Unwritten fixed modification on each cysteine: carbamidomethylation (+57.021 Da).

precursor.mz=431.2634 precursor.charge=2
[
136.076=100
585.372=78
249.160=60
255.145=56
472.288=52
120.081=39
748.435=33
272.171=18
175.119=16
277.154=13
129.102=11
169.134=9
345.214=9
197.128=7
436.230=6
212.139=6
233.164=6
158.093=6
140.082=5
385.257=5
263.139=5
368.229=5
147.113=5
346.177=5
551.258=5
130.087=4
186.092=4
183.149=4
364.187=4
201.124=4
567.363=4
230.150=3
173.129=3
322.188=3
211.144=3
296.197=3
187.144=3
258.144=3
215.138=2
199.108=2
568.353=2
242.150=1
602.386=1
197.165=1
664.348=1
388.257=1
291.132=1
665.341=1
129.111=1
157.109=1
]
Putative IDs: {"IYISLPR": 0.99}
Modifications: none; Molecular formula: C41H68N10O10; Monoisotopic mass: 860.5120 Da; Error: +0.3 ppm; Intensity explained: 75%; Bond coverage: 6 of 6; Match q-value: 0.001; Protein match: Conserved domain protein (TDE_1862, Q73LK0); Neutral mass: 860.512 Da
Peak annotations: y1 (175.119), y2 (272.171), y3 (385.257), y4 (472.288), y5 (585.372), y6 (748.435), b2 (277.154), y1-H2O (157.109), y1-NH3 (158.093), y2-NH3 (255.145), y3-NH3 (368.229), y5-H2O (567.363), a2 (249.160), internal-IS-CO (173.129), internal-LP-CO (183.149), internal-IS (201.124), internal-LP (211.144), internal-YIS-H2O (346.177), internal-YIS (364.187), Imm-Y (136.076)

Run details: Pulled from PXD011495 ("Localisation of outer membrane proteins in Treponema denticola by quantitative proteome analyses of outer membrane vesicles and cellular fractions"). Material from Treponema denticola ATCC 35405 was analysed. The sample: strain: ATCC 35405. Enzymatic digestion was performed using trypsin. Spectrometer: Q Exactive.